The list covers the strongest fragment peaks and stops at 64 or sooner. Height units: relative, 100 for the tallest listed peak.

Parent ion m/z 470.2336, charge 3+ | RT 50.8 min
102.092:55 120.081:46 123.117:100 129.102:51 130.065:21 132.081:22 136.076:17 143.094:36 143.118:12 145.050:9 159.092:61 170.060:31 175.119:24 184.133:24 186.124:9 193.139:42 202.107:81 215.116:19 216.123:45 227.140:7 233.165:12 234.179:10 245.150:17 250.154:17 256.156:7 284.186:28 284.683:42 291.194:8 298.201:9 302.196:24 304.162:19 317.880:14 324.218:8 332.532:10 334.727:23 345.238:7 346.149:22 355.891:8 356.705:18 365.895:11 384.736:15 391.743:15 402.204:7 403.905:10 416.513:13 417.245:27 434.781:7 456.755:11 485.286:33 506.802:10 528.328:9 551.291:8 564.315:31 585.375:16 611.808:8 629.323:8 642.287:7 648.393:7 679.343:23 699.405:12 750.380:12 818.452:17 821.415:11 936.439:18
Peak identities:
175.12: y1
304.16: y2
417.25: y3
564.32: y4
679.34: y5
750.38: y6
821.42: y7
936.44: y8
611.81: y11(2+)
402.20: y7-H2O(2+)
642.29: b6-NH3
120.08: Imm-F
159.09: Imm-W
Likeliest peptide: WTGKDAADFIER - 0.99
PTMs: none
Chemical formula: C63H93N17O20
Monoisotopic mass: 1407.6783 Da
Error: +0.5 ppm
Backbone bonds with an ion: 9 of 11
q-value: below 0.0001
Neutral mass: 1407.679 Da
Order not shown by the fragments: T2-K4

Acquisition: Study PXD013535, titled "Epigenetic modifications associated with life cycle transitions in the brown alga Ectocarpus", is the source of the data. organism=Ectocarpus siliculosus. The sample: strain: Ec32; material: histones from isolated nuclei; extract: acid-extracted histones, SDS-PAGE gel band, protease digest. Protein cleavage by trypsin. Which instrument and fragmentation? Q Exactive HF-X and HCD.